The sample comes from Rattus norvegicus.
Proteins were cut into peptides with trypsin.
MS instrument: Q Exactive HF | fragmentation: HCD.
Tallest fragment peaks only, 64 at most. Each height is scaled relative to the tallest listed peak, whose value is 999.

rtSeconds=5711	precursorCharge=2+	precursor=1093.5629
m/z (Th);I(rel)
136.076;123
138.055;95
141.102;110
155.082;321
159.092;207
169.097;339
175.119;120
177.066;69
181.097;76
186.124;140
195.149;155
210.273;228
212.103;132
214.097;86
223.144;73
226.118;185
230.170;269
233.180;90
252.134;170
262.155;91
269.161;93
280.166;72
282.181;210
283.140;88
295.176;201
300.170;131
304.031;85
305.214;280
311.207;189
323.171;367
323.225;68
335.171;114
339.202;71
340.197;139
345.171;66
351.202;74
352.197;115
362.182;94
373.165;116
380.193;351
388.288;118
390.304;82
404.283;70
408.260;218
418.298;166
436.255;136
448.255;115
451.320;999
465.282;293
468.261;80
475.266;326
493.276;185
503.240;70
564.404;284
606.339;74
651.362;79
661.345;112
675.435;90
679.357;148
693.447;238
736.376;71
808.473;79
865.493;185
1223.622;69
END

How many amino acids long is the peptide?
A total of 17 residues.

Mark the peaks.
- b2+, 155.082
- imm(W), 159.092
- b3+, 212.103
- int(GPA), 226.118
- int(PGP), 252.134
- int(PAL), 282.181
- cleaved tag, 305.214
- int(PGPA), 323.171
- int(GPAL), 339.202
- a5+, 352.197
- b5-H2O+, 362.182
- b5+, 380.193
- int(PGPAL), 436.255
- y1+, 451.320
- a6+, 465.282
- int(PALW), 468.261
- b6-H2O+, 475.266
- b6+, 493.276
- y2+, 564.404
- a7+, 651.362
- y9++, 661.345
- y3-H2O+, 675.435
- b7+, 679.357
- y3+, 693.447
- y4+, 808.473
- y5+, 865.493

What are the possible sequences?
GPGPALWWVNDQGDEIK(tmtpro)
Confidence: secure